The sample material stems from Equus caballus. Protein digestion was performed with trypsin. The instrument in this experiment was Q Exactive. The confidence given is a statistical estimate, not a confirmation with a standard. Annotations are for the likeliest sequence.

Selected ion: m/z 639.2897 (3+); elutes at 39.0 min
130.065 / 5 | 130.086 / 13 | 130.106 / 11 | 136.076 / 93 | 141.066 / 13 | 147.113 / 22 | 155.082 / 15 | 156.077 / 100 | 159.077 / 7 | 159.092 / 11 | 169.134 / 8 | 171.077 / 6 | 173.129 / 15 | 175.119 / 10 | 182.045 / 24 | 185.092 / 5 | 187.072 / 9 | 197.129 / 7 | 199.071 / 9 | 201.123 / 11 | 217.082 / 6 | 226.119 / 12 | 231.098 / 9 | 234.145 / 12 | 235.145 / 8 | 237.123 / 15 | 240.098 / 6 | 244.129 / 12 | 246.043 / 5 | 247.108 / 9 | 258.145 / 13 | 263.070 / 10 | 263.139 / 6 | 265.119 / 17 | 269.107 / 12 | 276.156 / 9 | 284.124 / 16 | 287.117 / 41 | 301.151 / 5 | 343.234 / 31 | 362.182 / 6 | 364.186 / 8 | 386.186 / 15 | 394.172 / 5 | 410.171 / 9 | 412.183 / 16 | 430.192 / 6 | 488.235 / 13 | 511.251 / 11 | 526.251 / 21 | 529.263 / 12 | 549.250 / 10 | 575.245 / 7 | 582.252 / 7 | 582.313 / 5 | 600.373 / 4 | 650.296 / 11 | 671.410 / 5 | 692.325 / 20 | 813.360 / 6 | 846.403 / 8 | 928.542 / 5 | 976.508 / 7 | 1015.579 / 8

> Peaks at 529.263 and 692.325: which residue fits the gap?
The residue mass of tyrosine (Y) is 163.063, which matches the gap of 163.062.

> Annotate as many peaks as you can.
156.077: y1, 287.117: y2, 386.186: y3, 549.250: y4, 650.296: y5, 813.360: y6, 187.072: b2, 430.192: b4, 529.263: b5, 692.325: b6, 846.403: b8, 269.107: y2-H2O, 412.183: b4-H2O, 511.251: b5-H2O, 159.077: a2, 155.082: int(PG), 235.145: int(VY-CO), 237.123: int(YT-CO), 244.129: int(DK), 247.108: int(YT-H2O), 263.139: int(VY), 265.119: int(YT), 284.124: int(PGE), 364.186: int(TYV), 575.245: int(PGEQY), 136.076: immonium Y

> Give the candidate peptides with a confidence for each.
* ADDKVYPGEQYTYVMH, 0.99

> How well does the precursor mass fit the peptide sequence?
Compared with the calculated m/z (639.2892), the error amounts to +0.8 ppm.